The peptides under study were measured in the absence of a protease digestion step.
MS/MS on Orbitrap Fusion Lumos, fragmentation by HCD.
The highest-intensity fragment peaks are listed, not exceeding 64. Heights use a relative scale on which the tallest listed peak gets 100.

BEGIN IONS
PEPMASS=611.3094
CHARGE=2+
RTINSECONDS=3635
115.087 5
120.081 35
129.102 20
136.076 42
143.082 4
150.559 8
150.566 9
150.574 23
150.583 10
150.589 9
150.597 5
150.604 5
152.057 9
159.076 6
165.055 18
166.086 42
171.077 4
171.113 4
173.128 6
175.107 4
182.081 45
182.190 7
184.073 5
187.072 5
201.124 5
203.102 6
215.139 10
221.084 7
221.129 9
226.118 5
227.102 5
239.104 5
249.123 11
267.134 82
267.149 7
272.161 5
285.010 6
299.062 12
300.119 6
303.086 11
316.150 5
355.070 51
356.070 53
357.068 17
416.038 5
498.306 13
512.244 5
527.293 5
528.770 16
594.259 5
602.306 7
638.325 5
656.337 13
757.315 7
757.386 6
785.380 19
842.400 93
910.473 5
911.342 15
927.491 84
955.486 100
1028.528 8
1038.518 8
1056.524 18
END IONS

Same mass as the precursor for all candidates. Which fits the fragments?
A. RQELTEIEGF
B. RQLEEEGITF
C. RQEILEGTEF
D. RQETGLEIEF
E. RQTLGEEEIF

B, that is, RQLEEEGITF.

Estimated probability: 0.99
Matched peaks: b8 955.486; b7 842.400; a8 927.491; y2 267.134; y1 166.086; imm F 120.081; b6 785.380; b9 1056.524; b9(2+) 528.770; b5 656.337; y2-H2O 249.123; int. IT 215.139; b9-H2O 1038.518; prec-H2O(2+) 602.306; int. EG-CO 159.076; a6 757.386; b4 527.293; int. GIT 272.161; int. EG 187.072; b5-H2O 638.325; int. GI 171.113